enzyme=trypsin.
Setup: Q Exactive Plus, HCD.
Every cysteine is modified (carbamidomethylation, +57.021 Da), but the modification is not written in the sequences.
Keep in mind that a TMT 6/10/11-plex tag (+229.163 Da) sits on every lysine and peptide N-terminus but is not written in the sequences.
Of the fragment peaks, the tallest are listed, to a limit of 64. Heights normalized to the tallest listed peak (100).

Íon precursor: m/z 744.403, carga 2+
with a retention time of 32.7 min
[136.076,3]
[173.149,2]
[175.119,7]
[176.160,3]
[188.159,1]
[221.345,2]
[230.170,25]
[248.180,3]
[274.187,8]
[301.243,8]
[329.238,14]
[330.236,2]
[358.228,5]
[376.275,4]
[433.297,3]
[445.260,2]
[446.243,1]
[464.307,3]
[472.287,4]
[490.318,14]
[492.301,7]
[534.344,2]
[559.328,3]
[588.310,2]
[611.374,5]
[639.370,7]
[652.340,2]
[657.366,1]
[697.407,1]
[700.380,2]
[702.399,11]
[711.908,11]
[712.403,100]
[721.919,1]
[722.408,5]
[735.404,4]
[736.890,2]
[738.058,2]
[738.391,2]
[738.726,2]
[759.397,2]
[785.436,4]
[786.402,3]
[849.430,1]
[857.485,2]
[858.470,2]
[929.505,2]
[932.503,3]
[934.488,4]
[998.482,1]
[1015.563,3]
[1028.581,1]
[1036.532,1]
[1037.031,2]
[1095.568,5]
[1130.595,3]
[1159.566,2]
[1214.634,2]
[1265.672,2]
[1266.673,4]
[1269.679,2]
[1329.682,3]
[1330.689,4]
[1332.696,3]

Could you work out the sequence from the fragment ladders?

The precursor's neutral mass is 1486.791 Da, given m/z 744.403 and charge 2+.

From a start of water plus a proton (19.018), the y ions read from the C-terminal end:
y1 376.275: +357.257 = K(+229.16)
y2 433.297: +57.022 = G
y3 490.318: +57.021 = G
y5 702.399: +212.081 = a gap, perhaps D + P
y6 849.430: +147.031 = M(+15.99)
y8 1159.566: +310.136 = a gap, perhaps F + Y
End of the y ladder to MH+: 328.23 = V with the terminal +229.16

Beginning at a proton (1.007), read the b ions from the N-terminus:
b1 329.238: +328.231 = V with the terminal +229.16
b2 492.301: +163.063 = Y
b3 639.370: +147.069 = F
b4 786.402: +147.032 = M(+15.99)
b6 998.482: +212.080 = a gap, perhaps D + P
(MH+ - H2O) less the final b ion: 471.31 = a gap, perhaps K(+229.16) + N

Sequence with mass gaps: VYFM(+15.99)[gap 212.080]GGK.

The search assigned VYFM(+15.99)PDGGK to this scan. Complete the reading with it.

212.080: PD, 212.080 by calculation
Calculated mass 1486.790 Da; observed 1486.791 Da.

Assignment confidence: confident, 99%
What each peak is: 136.076 imm Y; 230.170 tag ion; 301.243 a1; 329.238 b1; 376.275 y1; 433.297 y2; 464.307 a2; 490.318 y3; 492.301 b2; 611.374 a3; 639.370 b3; 702.399 y5; 712.403 parent-CH4SO++; 722.408 b4-CH4SO; 785.436 y6-CH4SO; 786.402 b4; 849.430 y6; 932.503 y7-CH4SO; 934.488 b6-CH4SO; 998.482 b6; 1095.568 y8-CH4SO; 1159.566 y8